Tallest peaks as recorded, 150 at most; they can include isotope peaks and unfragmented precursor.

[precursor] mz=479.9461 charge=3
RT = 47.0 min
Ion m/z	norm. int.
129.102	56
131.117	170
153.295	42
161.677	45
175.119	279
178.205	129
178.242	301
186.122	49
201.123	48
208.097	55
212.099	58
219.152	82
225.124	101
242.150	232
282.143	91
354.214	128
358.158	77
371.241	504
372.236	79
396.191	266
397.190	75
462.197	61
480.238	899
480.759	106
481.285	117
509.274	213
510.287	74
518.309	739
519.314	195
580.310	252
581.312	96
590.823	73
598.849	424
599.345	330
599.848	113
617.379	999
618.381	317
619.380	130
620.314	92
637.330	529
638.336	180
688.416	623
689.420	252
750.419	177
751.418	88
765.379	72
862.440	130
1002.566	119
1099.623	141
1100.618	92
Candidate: LQPPSNLAVFPVR
Estimated probability: 99%
Mods: none | Explained intensity: 74% | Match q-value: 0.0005 | Neutral mass: 1436.816 Da | Residues whose order the peaks leave open: L1-Q2, S5-N6, P11-V12
Peak identities: {"175.12": "y1", "371.24": "y3", "186.12": "y3++", "518.31": "y4", "617.38": "y5", "688.42": "y6", "1002.57": "y9", "1099.62": "y10", "598.85": "y11++", "242.15": "b2", "637.33": "b6", "750.42": "b7", "354.21": "y3-NH3", "225.12": "b2-NH3", "620.31": "b6-NH3", "282.14": "internal-PPS", "396.19": "internal-PPSN", "509.27": "internal-PPSNL", "580.31": "internal-PPSNLA", "519.31": "y4 13C", "581.31": "internal-PPSNLA 13C", "599.35": "y11++ 13C", "599.85": "y11++ 13C2", "618.38": "y5 13C", "619.38": "y5 13C2", "638.34": "b6 13C", "689.42": "y6 13C", "751.42": "b7 13C", "1100.62": "y10 13C"}

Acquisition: The origin of the sample is Pyropia haitanensis. Freeze-dried thalli lysed in SDT buffer, acetone-precipitated, trypsin-digested, desalted; peptides fractionated and analysed by nano-LC (Easy-nLC 1200, PepMap C18) MS/MS on an Orbitrap Fusion Lumos; label-free quantification. Experimental condition: material: thalli; treatment: desiccation to 5% relative water content. Enzymatic digestion was performed using trypsin. Spectra were recorded on Orbitrap Fusion Lumos using HCD fragmentation.